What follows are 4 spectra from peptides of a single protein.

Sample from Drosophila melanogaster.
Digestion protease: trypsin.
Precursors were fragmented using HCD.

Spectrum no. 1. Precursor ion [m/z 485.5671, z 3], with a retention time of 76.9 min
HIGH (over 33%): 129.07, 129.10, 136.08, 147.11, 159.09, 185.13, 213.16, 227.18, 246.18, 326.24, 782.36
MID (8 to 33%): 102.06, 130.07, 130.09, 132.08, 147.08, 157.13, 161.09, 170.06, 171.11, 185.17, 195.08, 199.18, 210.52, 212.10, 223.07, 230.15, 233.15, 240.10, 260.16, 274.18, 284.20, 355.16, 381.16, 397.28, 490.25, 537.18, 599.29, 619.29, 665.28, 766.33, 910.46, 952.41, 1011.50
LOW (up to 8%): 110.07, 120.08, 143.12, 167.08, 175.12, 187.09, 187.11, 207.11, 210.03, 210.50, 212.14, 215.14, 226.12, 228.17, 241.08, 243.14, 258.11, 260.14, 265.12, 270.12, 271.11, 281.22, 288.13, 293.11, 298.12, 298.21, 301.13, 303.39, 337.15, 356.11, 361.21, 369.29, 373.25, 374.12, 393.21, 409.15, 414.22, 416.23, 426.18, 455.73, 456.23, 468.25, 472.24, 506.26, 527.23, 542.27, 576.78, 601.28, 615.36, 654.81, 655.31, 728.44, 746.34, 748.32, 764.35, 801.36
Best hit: EQWTKYEEDVK
Assignment confidence: 99%
Other candidates: n/a
Peak labels: 102.06 is a1; 129.10 is y1-H2O; 130.09 is y1-NH3; 136.08 is imm. Y; 147.11 is y1; 159.09 is imm. W; 228.17 is y2-H2O; 240.10 is b2-H2O; 241.08 is b2-NH3; 246.18 is y2; 258.11 is b2; 356.11 is internal-EED-H2O; 361.21 is y3; 374.12 is internal-EED; 393.21 is internal-TKY; 416.23 is internal-WTK; 426.18 is b3-H2O; 455.73 is y7^2+; 456.23 is y7^2+ M+1; 472.24 is y4-H2O; 490.25 is y4; 506.26 is y8^2+; 527.23 is b4-H2O; 537.18 is internal-YEED; 599.29 is y9^2+; 601.28 is y5-H2O; 619.29 is y5; 654.81 is y10-NH3^2+; 655.31 is y10-NH3^2+ M+1; 764.35 is y6-H2O; 782.36 is y6; 910.46 is y7; 1011.50 is y8

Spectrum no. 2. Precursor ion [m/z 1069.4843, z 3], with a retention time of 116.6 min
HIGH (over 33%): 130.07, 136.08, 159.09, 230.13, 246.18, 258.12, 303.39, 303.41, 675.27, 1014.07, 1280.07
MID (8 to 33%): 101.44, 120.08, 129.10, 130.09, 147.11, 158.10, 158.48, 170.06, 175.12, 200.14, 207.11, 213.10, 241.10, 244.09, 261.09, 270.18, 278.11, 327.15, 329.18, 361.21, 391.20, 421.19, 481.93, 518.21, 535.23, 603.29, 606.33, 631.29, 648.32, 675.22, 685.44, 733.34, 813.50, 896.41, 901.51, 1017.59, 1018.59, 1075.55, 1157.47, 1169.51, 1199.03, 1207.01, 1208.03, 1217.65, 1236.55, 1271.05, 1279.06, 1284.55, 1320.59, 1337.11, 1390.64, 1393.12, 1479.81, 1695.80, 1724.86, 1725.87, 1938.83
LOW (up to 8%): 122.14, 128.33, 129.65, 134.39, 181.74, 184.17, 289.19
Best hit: WAYNLSGFNQYGLHRDDC[Carbamidomethyl]LYENEDVK
Assignment confidence: 99%
Other candidates: n/a
Peak labels: 120.08 is imm. F; 129.10 is y1-H2O; 130.09 is y1-NH3; 136.08 is imm. Y; 147.11 is y1; 159.09 is imm. W; 230.13 is a2; 244.09 is internal-EN; 246.18 is y2; 258.12 is b2; 278.11 is internal-YN; 361.21 is y3; 391.20 is internal-YNL; 421.19 is b3; 518.21 is b4-NH3; 535.23 is b4; 631.29 is b5-NH3; 648.32 is b5; 733.34 is y6; 896.41 is y7; 1169.51 is y9; 1199.03 is y19-H2O^2+; 1208.03 is y19^2+; 1236.55 is y20^2+; 1271.05 is y21-H2O^2+; 1280.07 is y21^2+; 1284.55 is y10

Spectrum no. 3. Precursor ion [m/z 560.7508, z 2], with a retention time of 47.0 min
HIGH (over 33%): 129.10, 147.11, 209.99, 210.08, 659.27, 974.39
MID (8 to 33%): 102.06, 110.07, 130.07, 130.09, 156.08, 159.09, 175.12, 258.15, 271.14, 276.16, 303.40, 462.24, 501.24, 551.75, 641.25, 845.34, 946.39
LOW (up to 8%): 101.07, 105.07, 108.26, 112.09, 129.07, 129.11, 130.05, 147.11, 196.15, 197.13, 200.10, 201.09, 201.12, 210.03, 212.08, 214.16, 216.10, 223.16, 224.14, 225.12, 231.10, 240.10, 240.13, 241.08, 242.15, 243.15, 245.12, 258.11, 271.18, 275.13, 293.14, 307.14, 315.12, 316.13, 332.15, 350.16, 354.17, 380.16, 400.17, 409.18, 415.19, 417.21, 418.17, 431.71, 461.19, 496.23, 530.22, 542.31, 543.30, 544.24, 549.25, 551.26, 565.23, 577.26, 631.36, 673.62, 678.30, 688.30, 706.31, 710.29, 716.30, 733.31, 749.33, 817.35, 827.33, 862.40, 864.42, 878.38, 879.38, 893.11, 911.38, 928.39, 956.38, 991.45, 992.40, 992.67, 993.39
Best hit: EEREDWEK
Assignment confidence: 99%
Other candidates: n/a
Peak labels: 102.06 is a1; 112.09 is imm. R-NH3; 129.10 is y1-H2O; 130.09 is y1-NH3; 147.11 is y1; 159.09 is imm. W; 231.10 is a2; 241.08 is b2-H2O; 258.15 is y2-H2O; 276.16 is y2; 316.13 is internal-WE; 415.19 is b3; 431.71 is y6^2+; 462.24 is y3; 496.23 is y7^2+; 530.22 is internal-ERED; 544.24 is b4; 551.75 is precursor-H2O^2+; 577.26 is y4; 641.25 is b5-H2O; 659.27 is b5; 688.30 is y5-H2O; 706.31 is y5; 817.35 is a6; 827.33 is b6-H2O; 845.34 is b6; 862.40 is y6; 946.39 is a7; 956.38 is b7-H2O; 974.39 is b7; 991.45 is y7

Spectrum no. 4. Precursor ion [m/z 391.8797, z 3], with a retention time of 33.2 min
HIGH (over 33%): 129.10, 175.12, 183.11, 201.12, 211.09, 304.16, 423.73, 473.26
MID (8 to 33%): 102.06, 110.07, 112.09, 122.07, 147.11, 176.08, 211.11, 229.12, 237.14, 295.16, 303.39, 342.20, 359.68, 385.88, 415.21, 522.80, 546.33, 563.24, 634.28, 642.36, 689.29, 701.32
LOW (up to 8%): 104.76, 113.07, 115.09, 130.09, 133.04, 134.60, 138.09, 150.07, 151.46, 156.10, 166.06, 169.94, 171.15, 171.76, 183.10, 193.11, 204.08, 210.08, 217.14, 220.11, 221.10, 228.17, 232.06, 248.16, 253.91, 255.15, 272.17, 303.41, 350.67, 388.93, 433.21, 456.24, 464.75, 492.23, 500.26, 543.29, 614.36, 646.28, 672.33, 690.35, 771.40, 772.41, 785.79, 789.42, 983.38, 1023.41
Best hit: EVVKEREER
Assignment confidence: 99%
Other candidates: n/a
Peak labels: 102.06 is a1; 112.09 is imm. R-NH3; 175.12 is y1; 201.12 is a2; 211.11 is b2-H2O; 228.17 is internal-VK; 229.12 is b2; 295.16 is y4^2+; 304.16 is y2; 350.67 is y5-H2O^2+; 359.68 is y5^2+; 385.88 is precursor-H2O^3+; 415.21 is y6-NH3^2+; 423.73 is y6^2+; 433.21 is y3; 464.75 is y7-NH3^2+; 473.26 is y7^2+; 500.26 is b8^2+; 522.80 is y8^2+; 543.29 is internal-KERE; 701.32 is y5-NH3

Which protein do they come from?
Cytochrome b-c1 complex subunit 7 (UQCR-14, Q9VXI6).

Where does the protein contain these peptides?
WAYNLSGFNQYGLHRDDCLYENEDVK (19-44), EQWTKYEEDVK (78-88), EVVKEREER (96-104), EEREDWEK (102-109).

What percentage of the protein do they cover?
The coverage comes to 51 of 111 residues, or 46%.